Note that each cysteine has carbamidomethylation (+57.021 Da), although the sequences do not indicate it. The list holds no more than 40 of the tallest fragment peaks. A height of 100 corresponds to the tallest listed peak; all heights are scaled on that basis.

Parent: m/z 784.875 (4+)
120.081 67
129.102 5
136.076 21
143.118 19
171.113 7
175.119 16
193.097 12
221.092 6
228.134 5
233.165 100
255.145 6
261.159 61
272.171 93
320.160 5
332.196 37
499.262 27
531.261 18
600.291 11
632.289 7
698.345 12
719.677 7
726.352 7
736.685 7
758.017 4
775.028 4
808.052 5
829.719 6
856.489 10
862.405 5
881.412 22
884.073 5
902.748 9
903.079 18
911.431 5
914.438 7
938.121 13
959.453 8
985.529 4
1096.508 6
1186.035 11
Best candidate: FIAVGYVDDTQFVRFDSDAASQRM[Oxidation]EPR
How sure: high
Other candidates: -
Formula: C137H206N38O45S | Matched intensity: 81% | Bonds covered: 9 of 26 | Species: Homo sapiens | Measured neutral mass: 3135.471 Da
Peak assignments:
175.119 y1
272.171 y2
531.261 y9 2+
632.289 y11 2+
719.677 y18 3+
758.017 y19 3+
902.748 y23 3+
959.453 y25 3+
261.159 b2
332.196 b3
255.145 y2-NH3
499.262 y9-CH4SO 2+
600.291 y11-CH4SO 2+
233.165 a2
143.118 internal AV-CO
171.113 internal AV
193.097 internal GY-CO
221.092 internal GY
228.134 internal AVG
320.160 internal VGY
120.081 imm. F
136.076 imm. Y
903.079 y23 3+ 13C

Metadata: The sample analysed here came from Homo sapiens. Conditions of this sample: material: primary fibroblasts; treatment: untreated control; extract: cytoplasmic fraction; method: LC-MS/MS data-dependent, Q Exactive, label-free. Digestion protease: trypsin. MS/MS fragmentation: HCD.